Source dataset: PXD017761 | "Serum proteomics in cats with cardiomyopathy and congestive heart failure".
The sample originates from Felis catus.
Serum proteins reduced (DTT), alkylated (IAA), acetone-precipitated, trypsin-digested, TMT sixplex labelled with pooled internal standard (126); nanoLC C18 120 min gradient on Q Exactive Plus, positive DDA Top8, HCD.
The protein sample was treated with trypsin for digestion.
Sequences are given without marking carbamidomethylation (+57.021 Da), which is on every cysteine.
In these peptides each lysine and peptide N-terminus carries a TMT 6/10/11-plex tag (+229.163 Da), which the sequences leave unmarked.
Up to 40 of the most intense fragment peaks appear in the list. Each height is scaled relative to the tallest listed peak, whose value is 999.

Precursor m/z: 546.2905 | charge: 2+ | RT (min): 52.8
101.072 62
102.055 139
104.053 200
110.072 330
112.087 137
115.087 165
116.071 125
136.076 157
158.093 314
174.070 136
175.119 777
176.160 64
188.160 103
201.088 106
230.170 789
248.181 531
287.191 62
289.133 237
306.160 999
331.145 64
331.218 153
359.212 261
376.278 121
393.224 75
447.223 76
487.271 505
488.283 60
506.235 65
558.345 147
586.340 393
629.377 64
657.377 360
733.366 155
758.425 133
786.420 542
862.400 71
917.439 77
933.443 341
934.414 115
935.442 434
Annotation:
ion	m/z
y1+	175.119
y2+	306.160
y4+	506.235
y6+	733.366
b1+	359.212
b2+	487.271
b3+	586.340
b4+	657.377
b5+	786.420
y1-NH3+	158.093
y2-NH3+	289.133
a1+	331.218
a3+	558.345
a5+	758.425
int AE	201.088
immonium Q	101.072
immonium E	102.055
immonium M	104.053
immonium R-NH3	112.087
whole tag	230.170
Potential peptides:
* EQVAEMR: 99%
PTMs: only the fixed ones
Elemental formula: C42[13C]4H79N12[15N]O15S
Cleavages seen: 6 of 6
Stretches of unproven order: none